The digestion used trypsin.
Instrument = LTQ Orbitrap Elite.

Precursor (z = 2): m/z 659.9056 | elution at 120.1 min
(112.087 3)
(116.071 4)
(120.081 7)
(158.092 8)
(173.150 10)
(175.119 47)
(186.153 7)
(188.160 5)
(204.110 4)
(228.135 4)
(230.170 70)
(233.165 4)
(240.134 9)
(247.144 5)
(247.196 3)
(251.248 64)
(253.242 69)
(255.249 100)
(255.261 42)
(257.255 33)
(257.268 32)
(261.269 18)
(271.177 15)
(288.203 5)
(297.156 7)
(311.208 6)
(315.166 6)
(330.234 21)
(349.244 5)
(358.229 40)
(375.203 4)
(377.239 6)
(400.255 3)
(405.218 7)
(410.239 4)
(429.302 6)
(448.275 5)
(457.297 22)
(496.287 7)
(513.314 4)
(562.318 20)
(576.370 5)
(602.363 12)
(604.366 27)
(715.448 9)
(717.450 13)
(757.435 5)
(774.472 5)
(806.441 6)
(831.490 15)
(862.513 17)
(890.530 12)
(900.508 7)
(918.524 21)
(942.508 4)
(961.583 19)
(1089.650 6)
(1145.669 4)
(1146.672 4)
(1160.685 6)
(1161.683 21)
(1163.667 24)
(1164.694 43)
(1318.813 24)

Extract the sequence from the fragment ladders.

For precursor m/z 659.9056 and charge 2+: neutral mass 1317.797 Da.

The y series goes from the C-terminus, and its starting value is water plus a proton (19.018):
y1 175.119: +156.101 = R
y2 288.203: +113.084 = L/I
y? 602.363: +314.160 = residues not identified by this step
y? 715.448: +113.085 = L/I
y? 862.513: +147.065 = F
y? 961.583: +99.070 = V
What is left from the last y ion to MH+: 357.22 = Q with the terminal +229.16

From the N-terminus, the b series, with one proton (1.007) as its origin:
b1 358.229: +357.222 = Q with the terminal +229.16
b2 457.297: +99.068 = V
b3 604.366: +147.069 = F
b4 717.450: +113.084 = L/I
b5 774.472: +57.022 = G
b6 831.490: +57.018 = G
b7 918.524: +87.034 = S
MH+ less water exceeds the last b ion by 382.27, corresponding to residues not identified by this step

b 918.524 plus y 288.203 differs from the neutral mass plus two protons by 113.08 = L/I

Assigned peptide [+229.1629]-QVFLGGSIIR, theoretical mass 1317.797 Da. Note that the steps do not separate L from I.

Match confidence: confident
Identified fragments: 230.170 intact tag; 175.119 y1; 358.229 b1; 604.366 b3; 1318.813 p; 457.297 b2; 918.524 b7; 330.234 a1; 961.583 y9; 862.513 y8; 831.490 b6; 271.177 y2-NH3; 717.450 b4; 890.530 a7; 602.363 y6; 715.448 y7; 158.092 y1-NH3; 120.081 F immonium; 900.508 b7-H2O; 315.166 int LGGS; 429.302 a2; 288.203 y2; 576.370 a3; 774.472 b5; 228.135 int LGG; 375.203 int FLGG; 112.087 R-NH3 immonium